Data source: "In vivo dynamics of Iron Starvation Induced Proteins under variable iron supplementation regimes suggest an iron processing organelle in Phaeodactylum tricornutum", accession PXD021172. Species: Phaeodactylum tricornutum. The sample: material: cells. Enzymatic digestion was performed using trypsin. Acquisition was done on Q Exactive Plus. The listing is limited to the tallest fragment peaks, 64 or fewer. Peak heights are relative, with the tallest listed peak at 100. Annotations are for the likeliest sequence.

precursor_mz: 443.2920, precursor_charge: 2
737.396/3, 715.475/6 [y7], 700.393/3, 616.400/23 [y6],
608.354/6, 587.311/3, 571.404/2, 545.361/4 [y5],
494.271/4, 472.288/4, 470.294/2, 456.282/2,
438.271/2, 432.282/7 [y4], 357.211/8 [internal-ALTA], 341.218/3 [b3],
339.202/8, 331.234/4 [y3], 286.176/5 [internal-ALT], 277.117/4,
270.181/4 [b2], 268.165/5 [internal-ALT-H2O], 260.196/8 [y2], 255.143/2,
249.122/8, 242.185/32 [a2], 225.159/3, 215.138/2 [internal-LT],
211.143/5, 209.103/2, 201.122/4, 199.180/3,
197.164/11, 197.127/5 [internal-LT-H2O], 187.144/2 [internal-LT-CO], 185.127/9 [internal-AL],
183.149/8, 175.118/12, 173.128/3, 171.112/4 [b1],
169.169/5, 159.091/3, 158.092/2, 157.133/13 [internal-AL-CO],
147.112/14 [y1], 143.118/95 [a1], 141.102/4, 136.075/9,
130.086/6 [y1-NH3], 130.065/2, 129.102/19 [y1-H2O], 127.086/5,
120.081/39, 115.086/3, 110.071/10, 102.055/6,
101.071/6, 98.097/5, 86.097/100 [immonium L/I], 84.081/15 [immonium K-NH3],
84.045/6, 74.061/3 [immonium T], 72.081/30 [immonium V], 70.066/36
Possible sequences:
1. (+57.02)-LVALTALK | 0.90
PTMs: carbamidomethylation on the N-terminus | Calculated mass: 884.5695 Da | Intensity explained: 63% | Backbone bonds with an ion: 7 of 7 | From protein: Importin N-terminal domain-containing protein (PHATRDRAFT_29967, B7G8T5) | Position in protein: 200-207 | Measured neutral mass: 884.569 Da | Order taken from the database: none